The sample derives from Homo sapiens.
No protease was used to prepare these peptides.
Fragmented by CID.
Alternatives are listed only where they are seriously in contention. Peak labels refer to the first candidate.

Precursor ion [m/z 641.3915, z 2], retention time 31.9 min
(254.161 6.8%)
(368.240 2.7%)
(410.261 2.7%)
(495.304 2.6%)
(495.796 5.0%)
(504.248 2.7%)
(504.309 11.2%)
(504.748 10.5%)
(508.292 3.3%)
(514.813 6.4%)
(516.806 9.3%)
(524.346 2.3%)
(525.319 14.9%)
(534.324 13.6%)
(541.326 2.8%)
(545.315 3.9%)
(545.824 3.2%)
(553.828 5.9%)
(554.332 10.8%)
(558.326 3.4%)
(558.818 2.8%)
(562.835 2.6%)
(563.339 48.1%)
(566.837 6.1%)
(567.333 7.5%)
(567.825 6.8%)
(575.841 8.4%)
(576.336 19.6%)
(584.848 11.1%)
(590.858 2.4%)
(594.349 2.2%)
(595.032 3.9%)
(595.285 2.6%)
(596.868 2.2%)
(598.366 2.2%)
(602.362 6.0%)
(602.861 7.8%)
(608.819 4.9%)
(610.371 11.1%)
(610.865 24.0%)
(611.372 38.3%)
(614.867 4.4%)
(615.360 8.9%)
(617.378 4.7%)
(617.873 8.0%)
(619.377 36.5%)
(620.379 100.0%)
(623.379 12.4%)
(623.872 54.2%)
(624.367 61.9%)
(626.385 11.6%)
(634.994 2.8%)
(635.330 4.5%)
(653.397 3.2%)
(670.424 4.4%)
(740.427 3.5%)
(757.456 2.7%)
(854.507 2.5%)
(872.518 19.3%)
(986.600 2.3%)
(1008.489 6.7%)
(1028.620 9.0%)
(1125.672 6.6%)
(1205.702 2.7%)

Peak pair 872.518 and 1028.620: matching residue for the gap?
A gap of 156.102 fits arginine (R), residue mass 156.101.

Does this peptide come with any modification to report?
No modifications to list.

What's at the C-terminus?
Leucine or isoleucine, symbol L/I.

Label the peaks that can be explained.
mz,ion
563.339,y10^2+
576.336,b5-H2O
872.518,y8
525.319,b9^2+
554.332,y10-H2O^2+
516.806,b9-NH3^2+
1028.620,y9
575.841,b10^2+
567.333,b10-NH3^2+
254.161,b2
1125.672,y10
514.813,y9^2+
566.837,b10-H2O^2+
670.424,y6-H2O
757.456,y7-H2O
410.261,b3
854.507,y8-H2O
594.349,b5

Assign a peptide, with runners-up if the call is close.
  RPRPSSVLRTL: 99%

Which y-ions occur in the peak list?
y8, y9 and y10.

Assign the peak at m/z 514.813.
The annotation at m/z 514.813 is y9^2+, which stands for the last 9 residues (RPSSVLRTL), charge 2+.

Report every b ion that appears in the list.
b2, b3, b5, b9 and b10.

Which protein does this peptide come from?
Protein DEPP1 (DEPP1, Q9NTK1), residues 192 to 202.